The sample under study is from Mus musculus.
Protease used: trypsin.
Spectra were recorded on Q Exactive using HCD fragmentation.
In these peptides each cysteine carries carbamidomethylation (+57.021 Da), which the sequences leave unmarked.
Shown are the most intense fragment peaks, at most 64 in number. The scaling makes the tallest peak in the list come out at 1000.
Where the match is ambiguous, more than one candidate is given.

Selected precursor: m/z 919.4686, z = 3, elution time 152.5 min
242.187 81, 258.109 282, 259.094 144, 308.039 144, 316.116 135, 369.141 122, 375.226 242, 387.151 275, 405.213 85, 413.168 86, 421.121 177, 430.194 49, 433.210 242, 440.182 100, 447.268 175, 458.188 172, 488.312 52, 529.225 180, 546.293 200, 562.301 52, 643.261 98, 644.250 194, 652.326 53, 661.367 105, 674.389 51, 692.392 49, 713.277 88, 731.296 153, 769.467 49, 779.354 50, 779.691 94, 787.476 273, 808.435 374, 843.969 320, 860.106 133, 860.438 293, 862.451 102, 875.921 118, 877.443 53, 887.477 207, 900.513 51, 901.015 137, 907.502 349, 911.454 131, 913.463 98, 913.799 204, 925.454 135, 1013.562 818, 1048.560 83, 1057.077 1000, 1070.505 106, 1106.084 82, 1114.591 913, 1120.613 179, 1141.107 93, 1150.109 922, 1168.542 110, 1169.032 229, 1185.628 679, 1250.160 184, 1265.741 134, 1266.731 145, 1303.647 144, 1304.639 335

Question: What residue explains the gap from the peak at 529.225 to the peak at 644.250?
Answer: Subtraction gives 115.025, which matches the residue mass of aspartate (D) (115.027).

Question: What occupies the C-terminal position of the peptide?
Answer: Lysine, written K.

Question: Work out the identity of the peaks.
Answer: 447.268: y(4); 562.301: y(5) +D; 661.367: y(6) +V; 808.435: y(7) +F; 907.502: y(8) +V; 1120.613: y(10) +NV; 843.969: y(15)++; 900.513: y(16)++ +L; 1013.562: y(18)++ +PE; 1057.077: y(19)++ +S; 1114.591: y(20)++ +D; 1150.109: y(21)++ +A; 1185.628: y(22)++ +A; 1250.160: y(23)++ +E; 258.109: b(3) +AGE; 387.151: b(4) +E; 458.188: b(5) +A; 529.225: b(6) +A; 644.250: b(7) +D; 875.921: b(17)++; 925.454: b(18)++ +V; 1048.560: y(19)-NH3++; 1106.084: y(20)-NH3++; 1141.107: y(21)-H2O++; 369.141: b(4)-H2O; 440.182: b(5)-H2O; 713.277: b(8)-H2O; 430.194: a(5); 913.463: p-H2O+++; 913.799: p-NH3+++; 259.094: int. EE; 316.116: int. GEE

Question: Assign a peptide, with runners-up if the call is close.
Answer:
1) AGEEAADSPELPRDVVNVVFVDRSGK (0.99)